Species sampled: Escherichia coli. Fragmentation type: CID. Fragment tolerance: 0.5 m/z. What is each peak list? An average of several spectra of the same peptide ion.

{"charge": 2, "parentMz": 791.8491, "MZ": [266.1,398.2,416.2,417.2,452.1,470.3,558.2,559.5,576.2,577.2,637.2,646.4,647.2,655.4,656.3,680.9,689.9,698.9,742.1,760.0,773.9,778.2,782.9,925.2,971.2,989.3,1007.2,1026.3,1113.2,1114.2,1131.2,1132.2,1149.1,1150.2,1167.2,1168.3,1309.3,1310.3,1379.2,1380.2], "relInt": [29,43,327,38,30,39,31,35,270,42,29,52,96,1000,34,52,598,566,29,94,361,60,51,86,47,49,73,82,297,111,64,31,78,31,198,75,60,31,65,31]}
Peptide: VSSPVSTM(+15.99)MAC(+57.02)PDGK, 95%
Molecular formula: C63H107N17O24S3
Calculated monoisotopic mass: 1581.6837 Da
Matched intensity: 82%
Cleavages seen: 10 of 14
Organism: Escherichia coli
Order not shown by the fragments: P4-V5, P12-K15
Fragment matches: 398.2 -> y4-H2O | 416.2 -> y4 | 417.2 -> y4 M+1 | 452.1 -> b5-H2O | 470.3 -> b5 | 558.2 -> y5-H2O | 576.2 -> y5 | 577.2 -> y5 M+1 | 647.2 -> y6 | 655.4 -> y12++ | 689.9 -> y13-H2O++ | 698.9 -> y13++ | 742.1 -> y14++ | 760.0 -> y7-H2O | 778.2 -> y7 | 782.9 -> parent-H2O++ | 925.2 -> y8 | 989.3 -> b10-H2O | 1007.2 -> b10 | 1026.3 -> y9 | 1113.2 -> y10 | 1114.2 -> y10 M+1 | 1167.2 -> b11 | 1168.3 -> b11 M+1 | 1309.3 -> y12 | 1310.3 -> y12 M+1